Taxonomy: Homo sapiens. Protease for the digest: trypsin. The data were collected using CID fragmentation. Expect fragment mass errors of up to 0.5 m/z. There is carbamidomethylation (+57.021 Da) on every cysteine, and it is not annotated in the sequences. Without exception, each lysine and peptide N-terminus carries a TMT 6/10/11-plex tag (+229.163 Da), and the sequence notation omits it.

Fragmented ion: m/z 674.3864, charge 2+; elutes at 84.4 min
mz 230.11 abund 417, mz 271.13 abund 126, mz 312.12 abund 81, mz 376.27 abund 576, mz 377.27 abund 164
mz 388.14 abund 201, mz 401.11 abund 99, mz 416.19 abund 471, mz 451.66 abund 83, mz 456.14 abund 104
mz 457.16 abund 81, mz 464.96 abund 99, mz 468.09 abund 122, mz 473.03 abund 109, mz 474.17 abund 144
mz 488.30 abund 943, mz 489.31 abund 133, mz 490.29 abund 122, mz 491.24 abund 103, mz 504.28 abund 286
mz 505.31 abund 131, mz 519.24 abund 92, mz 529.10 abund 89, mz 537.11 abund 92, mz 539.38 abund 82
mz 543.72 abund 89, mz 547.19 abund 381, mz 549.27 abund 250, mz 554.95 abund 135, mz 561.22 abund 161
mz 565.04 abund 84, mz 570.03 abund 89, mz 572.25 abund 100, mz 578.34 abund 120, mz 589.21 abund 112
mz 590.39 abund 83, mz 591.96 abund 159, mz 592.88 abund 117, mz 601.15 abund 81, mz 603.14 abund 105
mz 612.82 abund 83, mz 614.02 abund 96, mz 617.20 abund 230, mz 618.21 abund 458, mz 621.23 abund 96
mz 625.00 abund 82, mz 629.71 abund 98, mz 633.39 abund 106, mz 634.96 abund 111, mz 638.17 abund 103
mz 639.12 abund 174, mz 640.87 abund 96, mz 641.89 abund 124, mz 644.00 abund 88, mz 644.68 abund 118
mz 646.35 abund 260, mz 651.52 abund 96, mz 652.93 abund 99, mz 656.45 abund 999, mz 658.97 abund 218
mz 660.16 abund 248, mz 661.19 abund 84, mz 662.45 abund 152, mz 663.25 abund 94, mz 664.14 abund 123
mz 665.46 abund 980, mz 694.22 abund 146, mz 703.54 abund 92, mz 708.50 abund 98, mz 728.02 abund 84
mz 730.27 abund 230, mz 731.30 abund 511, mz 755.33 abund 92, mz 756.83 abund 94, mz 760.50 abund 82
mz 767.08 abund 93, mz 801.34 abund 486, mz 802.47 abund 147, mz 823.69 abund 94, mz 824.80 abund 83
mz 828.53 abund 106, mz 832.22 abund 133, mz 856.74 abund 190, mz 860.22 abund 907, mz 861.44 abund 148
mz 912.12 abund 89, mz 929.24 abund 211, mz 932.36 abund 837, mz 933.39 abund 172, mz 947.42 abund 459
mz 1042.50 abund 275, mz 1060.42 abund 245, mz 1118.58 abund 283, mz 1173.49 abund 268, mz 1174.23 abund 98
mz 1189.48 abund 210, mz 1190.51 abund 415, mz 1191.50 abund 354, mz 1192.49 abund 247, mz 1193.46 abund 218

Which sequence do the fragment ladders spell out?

Precursor at m/z 674.3864 and 2+, hence neutral mass 1346.758 Da.

y series | from C-terminus | start H2O + H+ (19.018):
y ion 488.30: +469.28 = a gap (residues unknown)
y ion 617.20: +128.90 = E
y ion 730.27: +113.07 = L/I
y ion 801.34: +71.07 = A
y ion 932.36: +131.02 = M
Final y -> MH+: 415.41 = W with the terminal +229.16

b ladder, read from the N-terminal end, beginning with a proton (1.007):
b1 416.19: +415.18 = W with the terminal +229.16
b2 547.19: +131.00 = M
b3 618.21: +71.02 = A
b4 731.30: +113.09 = L/I
b5 860.22: +128.92 = E
b6 947.42: +87.20 = S
b7 1060.42: +113.00 = L/I
b8 1173.49: +113.07 = L/I
Taking water and the last b ion from MH+ leaves 156.26 = R

Match: WMALESILR, calculated mass 1346.758 Da. The steps do not tell L from I, so the letters chosen there are not shown by the ladders.

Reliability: firm, 99%
What each peak is:
mz,ion
388.14,a(1)
401.11,y(3) or y(7)^2
416.19,b(1)
488.30,y(4)
489.31,y(4) 13C
519.24,a(2)
529.10,b(2)-H2O
547.19,b(2)
617.20,y(5)
618.21,b(3)
665.46,precursor-H2O^2
730.27,y(6)
731.30,b(4)
801.34,y(7)
802.47,y(7) 13C
860.22,b(5)
932.36,y(8)
933.39,y(8) 13C
947.42,b(6)
1060.42,b(7)
1173.49,b(8)